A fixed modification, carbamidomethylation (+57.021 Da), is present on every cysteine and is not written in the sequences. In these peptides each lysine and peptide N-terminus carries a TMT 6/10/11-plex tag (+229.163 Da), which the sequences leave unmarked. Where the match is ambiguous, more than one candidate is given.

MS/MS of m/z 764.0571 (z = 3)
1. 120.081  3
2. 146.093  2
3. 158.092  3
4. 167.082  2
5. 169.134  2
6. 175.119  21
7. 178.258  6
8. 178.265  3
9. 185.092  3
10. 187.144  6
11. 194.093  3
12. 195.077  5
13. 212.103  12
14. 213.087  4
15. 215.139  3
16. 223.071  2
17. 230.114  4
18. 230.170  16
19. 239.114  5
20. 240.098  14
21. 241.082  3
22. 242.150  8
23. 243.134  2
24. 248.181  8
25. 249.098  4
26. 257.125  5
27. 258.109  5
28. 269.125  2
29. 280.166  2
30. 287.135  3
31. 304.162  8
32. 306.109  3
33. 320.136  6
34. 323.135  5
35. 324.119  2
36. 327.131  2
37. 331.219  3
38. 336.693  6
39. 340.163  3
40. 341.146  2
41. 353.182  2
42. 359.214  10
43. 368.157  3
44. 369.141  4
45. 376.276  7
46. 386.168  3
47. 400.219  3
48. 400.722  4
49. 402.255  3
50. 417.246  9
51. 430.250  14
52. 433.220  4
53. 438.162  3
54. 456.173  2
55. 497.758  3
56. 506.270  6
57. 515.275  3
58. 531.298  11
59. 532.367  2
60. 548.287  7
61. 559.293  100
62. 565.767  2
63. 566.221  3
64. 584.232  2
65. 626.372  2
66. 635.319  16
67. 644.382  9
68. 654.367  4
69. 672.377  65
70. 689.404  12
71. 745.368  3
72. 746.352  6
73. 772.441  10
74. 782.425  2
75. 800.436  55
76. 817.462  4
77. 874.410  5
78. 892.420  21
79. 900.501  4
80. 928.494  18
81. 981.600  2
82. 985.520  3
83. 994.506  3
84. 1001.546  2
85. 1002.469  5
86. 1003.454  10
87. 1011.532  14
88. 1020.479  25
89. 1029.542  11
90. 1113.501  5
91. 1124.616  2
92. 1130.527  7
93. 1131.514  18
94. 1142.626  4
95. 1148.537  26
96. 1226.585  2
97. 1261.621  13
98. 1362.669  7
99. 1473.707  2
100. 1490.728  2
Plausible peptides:
1) EAELQQTLQQEQSMLER | 0.99
Formula: C92[13C]4H161N26[15N]O35S; Calculated monoisotopic mass: 2289.1474 Da; Precursor mass error: +0.9 ppm; Matched intensity: 79%; From protein: Plectin (LOC113834516, A0A8C2MMF7); Observed mass: 2289.149 Da
Ion assignments: 158.092: y1-NH3, 175.119: y1, 187.144: internal TL-CO, 212.103: internal QT-H2O, 215.139: internal TL, 230.114: internal QT, 230.170: cleaved tag, 240.098: internal QE-H2O, 242.150: internal LQ, 243.134: internal EL, 257.125: internal QQ, 258.109: internal QE, 287.135: y2-NH3, 304.162: y2, 331.219: a1, 359.214: b1, 368.157: internal QQE-H2O, 386.168: internal QQE, 400.219: y3-NH3, 402.255: a2, 417.246: y3, 430.250: b2, 531.298: a3, 548.287: y4, 559.293: b3, 565.767: y9-H2O 2+, 635.319: y5, 644.382: a4, 654.367: b4-H2O, 672.377: b4, 745.368: y6-H2O, 746.352: y6-NH3, 772.441: a5, 782.425: b5-H2O, 800.436: b5, 874.410: y7-H2O, 892.420: y7, 900.501: a6, 928.494: b6, 1001.546: a7, 1002.469: y8-H2O, 1003.454: y8-NH3, 1011.532: b7-H2O, 1020.479: y8, 1029.542: b7, 1124.616: b8-H2O, 1130.527: y9-H2O, 1131.514: y9-NH3, 1142.626: b8, 1148.537: y9, 1261.621: y10, 1362.669: y11, 1473.707: y12-NH3, 1490.728: y12

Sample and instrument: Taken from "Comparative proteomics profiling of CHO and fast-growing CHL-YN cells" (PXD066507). The sample originates from Cricetulus griseus. The sample: tmt channels: CHO-K1-IgG cells, CHL-YN-IgG cells, lung tissue (triplicates); fraction: 12. The protease used was trypsin. MS instrument: Orbitrap Fusion Lumos | fragmentation: HCD.